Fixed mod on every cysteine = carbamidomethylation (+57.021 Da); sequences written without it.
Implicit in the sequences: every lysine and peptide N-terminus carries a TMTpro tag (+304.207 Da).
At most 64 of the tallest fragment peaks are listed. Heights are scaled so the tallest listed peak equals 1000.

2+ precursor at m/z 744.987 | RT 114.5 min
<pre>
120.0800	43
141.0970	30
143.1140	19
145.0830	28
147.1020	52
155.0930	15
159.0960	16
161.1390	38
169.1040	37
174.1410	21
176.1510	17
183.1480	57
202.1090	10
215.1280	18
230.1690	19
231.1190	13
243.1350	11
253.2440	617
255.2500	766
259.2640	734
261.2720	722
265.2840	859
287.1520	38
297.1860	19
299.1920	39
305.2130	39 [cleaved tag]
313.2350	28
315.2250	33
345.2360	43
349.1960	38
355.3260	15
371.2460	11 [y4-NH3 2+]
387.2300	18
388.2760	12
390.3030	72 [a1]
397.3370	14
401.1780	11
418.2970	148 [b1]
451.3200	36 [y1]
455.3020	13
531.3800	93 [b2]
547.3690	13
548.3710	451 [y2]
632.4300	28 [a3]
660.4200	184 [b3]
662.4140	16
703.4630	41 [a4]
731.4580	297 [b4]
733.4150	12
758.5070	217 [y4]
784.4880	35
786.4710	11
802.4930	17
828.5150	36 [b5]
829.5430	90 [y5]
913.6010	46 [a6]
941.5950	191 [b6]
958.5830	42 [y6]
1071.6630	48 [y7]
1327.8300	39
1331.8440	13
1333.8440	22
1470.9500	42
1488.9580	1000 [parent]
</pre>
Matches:
#1 IIEAPIPK (0.99)
Modifications: only the fixed ones
Elemental formula: C58[13C]14H123N11[15N]4O17
Calculated monoisotopic mass: 1487.9572 Da
Explained intensity: 40%
Backbone bonds with an ion: 7 of 7
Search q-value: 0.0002
Measured neutral mass: 1487.959 Da
Residues the ladder does not order: none

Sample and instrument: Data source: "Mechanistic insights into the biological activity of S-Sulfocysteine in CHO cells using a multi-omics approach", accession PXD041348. The sample comes from Cricetulus griseus. Conditions of this sample: run type: fraction series; strain: CHO-K1 GS; material: cells; extract: tryptic peptides, high pH reversed-phase fraction; fraction: fraction 3. The proteins underwent trypsin digestion. Note that the instrument was timsTOF Pro.